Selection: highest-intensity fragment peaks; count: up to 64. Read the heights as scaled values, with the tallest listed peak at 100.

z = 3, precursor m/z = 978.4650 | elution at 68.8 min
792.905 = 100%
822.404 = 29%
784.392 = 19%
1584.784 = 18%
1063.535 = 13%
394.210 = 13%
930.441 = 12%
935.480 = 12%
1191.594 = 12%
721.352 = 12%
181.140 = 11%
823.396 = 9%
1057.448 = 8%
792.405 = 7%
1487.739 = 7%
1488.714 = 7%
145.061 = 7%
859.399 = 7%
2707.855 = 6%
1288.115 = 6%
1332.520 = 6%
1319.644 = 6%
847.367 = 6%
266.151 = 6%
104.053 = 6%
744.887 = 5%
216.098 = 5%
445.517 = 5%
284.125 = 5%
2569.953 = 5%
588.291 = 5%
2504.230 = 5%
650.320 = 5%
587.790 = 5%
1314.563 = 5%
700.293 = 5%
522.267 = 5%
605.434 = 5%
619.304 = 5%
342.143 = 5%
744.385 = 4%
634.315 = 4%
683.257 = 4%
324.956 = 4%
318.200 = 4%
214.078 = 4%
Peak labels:
104.053	immonium M
145.061	b2
181.140	y1
216.098	b3
266.151	int(PPA)
284.125	int(GPE)
318.200	y2
342.143	b5-H2O
394.210	int(PPAQ)
522.267	int(PPAQQ)
587.790	y10-NH3 2+
588.291	y10-NH3 2+ M+1
634.315	y5
683.257	b8-NH3
700.293	b8
721.352	y6
744.385	y13 2+
744.887	y13 2+ M+1
784.392	y14-NH3 2+
792.905	y14 2+
822.404	y7
847.367	b9
930.441	y17 2+
935.480	y8
1057.448	b11-NH3
1063.535	y9
1191.594	y10
1319.644	y11
1487.739	y13
1584.784	y14
Possible sequences:
1. SGASGPENFQVGSMPPAQQQITSGQMHR(+6)	99%
Molecular formula: C115[13C]6H191N39O42S2
Mass error: +2.7 ppm
Protein: Talin-1 (TLN1, Q9Y490)
Protein positions: 455-482
Precursor neutral mass: 2932.373 Da
Residues the ladder does not order: S1-G2, S4-N8, Q10-V11, G12-M14, P16-A17, G24-M26

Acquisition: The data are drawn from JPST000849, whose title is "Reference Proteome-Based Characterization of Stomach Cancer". Organism(s): Homo sapiens. The sample: strain: SNU-16; material: cells; health: stomach cancer; fraction: fraction 6. Enzymatic digestion was performed using trypsin. For these measurements the instrument was Q Exactive and fragmentation was done by HCD.